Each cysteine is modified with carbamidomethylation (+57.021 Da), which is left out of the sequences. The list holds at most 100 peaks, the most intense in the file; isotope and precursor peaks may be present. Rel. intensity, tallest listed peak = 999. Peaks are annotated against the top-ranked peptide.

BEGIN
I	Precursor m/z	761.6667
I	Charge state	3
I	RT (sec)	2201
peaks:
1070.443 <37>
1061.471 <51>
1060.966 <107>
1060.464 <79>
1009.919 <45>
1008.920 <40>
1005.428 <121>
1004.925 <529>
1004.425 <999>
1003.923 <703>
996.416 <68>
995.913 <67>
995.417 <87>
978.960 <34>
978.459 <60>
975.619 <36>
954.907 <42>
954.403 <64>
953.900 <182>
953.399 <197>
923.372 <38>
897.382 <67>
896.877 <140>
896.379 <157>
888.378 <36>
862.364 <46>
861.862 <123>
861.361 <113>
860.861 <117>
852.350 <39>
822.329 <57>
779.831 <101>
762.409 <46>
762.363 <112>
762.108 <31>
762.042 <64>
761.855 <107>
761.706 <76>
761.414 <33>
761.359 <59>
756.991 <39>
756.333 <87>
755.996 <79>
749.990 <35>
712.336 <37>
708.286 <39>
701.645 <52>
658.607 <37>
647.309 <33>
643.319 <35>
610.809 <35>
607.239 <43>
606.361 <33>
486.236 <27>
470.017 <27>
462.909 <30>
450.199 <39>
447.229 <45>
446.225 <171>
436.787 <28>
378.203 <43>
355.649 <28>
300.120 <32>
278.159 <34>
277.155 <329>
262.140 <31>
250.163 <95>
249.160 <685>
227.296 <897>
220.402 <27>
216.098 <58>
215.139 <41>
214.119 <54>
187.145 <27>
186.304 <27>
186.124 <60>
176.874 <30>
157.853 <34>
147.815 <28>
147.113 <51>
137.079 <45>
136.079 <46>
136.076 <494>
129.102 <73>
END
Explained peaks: 1004.43 y17^2+ isotope, 1003.92 y17^2+, 249.16 a2, 1004.93 y17^2+ 2nd isotope, 136.08 Imm-Y, 277.16 b2, 953.40 y16^2+, 953.90 y16^2+ isotope, 446.23 y4, 896.38 y15^2+, 896.88 y15^2+ isotope, 861.86 y14^2+ 2nd isotope, 1005.43 y17^2+ 3rd isotope, 860.86 y14^2+, 861.36 y14^2+ isotope, 1060.97 y18^2+ isotope, 250.16 a2 isotope, 756.33 precursor-NH3^3+ isotope, 995.42 y17-NH3^2+, 756.00 precursor-NH3^3+, 1060.46 y18^2+, 129.10 y1-H2O, 996.42 y17-NH3^2+ 2nd isotope, 995.91 y17-NH3^2+ isotope, 897.38 y15^2+ 2nd isotope, 954.40 y16^2+ 2nd isotope, 216.10 internal TN, 822.33 y7, 147.11 y1, 1061.47 y18^2+ 2nd isotope, 862.36 y14^2+ 3rd isotope, 447.23 y4 isotope, 137.08 Imm-Y isotope, 378.20 b3, 954.91 y16^2+ 3rd isotope, 215.14 internal LT, 450.20 internal TNAY, 852.35 y14-NH3^2+, 923.37 y8, 1070.44 y9, 278.16 b2 isotope, 300.12 internal PSD, 262.14 y2, 187.15 internal LT-CO
ID: YLTNAYSRDEFTN(deam)TCPSDK, 0.65; anything else, 0.35

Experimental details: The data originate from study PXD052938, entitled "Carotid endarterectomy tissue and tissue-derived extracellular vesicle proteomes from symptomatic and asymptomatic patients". Organism(s): Homo sapiens. Tissue was pulverised and extracted in RIPA buffer. EVs were isolated by collagenase digestion, size exclusion chromatography and density gradient ultracentrifugation. Digestion used the PreOmics iST kit (Lys-C/trypsin). Label-free LC-MS/MS was run on an Orbitrap Exploris 480. Digestion of the proteins employed trypsin. Acquired on Orbitrap Exploris 480 with HCD.